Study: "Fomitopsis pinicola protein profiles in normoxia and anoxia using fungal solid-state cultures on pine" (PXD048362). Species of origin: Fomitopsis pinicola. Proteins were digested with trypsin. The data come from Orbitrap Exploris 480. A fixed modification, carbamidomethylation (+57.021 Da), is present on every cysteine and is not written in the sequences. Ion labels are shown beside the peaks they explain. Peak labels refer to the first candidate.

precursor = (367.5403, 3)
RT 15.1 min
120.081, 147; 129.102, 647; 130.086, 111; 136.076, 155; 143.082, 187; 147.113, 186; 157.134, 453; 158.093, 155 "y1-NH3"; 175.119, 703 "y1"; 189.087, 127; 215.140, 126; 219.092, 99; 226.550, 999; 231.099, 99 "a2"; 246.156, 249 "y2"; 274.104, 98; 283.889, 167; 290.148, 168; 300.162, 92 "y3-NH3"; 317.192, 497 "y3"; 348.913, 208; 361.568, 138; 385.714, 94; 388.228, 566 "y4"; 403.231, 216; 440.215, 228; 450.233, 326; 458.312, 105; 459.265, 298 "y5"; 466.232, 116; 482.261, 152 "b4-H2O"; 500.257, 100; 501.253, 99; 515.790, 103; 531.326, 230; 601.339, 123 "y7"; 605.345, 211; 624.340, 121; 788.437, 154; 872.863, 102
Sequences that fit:
- EEKLAAAAAAR, probability 99%
Modified residues: none
Precursor mass error: +0.5 ppm
Protein match: 60S ribosomal protein L7 (FOMPIDRAFT_1024565, S8E162)
Residues: 31-41
Neutral mass: 1099.599 Da
Order not fixed by the main ion series: E1-L4